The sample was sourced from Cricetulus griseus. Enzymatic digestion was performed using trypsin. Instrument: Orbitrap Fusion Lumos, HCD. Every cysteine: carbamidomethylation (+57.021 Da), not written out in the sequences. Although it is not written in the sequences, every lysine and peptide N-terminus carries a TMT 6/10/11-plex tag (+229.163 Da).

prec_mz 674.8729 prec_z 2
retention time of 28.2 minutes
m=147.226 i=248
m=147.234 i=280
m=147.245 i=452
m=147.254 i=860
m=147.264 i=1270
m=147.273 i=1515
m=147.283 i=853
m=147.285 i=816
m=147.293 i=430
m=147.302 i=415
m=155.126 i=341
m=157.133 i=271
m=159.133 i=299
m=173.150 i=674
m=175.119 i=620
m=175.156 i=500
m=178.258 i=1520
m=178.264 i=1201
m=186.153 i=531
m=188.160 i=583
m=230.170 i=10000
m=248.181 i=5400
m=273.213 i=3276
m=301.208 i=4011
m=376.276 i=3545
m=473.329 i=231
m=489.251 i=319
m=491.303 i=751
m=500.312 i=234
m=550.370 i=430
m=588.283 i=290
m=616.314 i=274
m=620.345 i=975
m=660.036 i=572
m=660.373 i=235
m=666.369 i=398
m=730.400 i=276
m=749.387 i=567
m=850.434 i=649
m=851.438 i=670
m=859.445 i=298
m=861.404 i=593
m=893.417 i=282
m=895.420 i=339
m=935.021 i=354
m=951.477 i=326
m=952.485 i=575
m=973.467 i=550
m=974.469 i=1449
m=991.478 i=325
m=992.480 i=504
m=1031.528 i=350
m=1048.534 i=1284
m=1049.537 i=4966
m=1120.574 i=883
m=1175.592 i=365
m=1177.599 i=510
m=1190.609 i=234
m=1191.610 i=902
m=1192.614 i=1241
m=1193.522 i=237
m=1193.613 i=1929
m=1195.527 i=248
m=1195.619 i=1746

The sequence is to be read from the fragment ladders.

The precursor has m/z 674.8729 and charge 2+, which gives a neutral mass of 1347.731 Da.

y ladder, read from the C-terminal end, beginning with water plus a proton (19.018):
y1 376.276: +357.258 = K(+229.16)
y2 491.303: +115.027 = D
y3 620.345: +129.042 = E
y4 749.387: +129.042 = E
y5 850.434: +101.047 = T
y6 951.477: +101.043 = T
y7 1048.534: +97.057 = P
The whole peptide (MH+) lies 300.20 above the last y ion, matching A with the terminal +229.16

From the N-terminus, the b series, with one proton (1.007) as its origin:
b1 301.208: +300.201 = A with the terminal +229.16
b 973.467: +672.259 = residues left unassigned
Last b ion to MH+ minus water: 357.26 = K(+229.16)

Spectrum assigned to APTTEEDK (calc. 1347.729 Da).

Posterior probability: 0.99
Ion assignments: 376.276 = y1, 491.303 = y2, 620.345 = y3, 749.387 = y4, 850.434 = y5, 951.477 = y6, 1048.534 = y7, 301.208 = b1, 973.467 = b7, 273.213 = a1, 230.170 = tag ion, 851.438 = y5 13C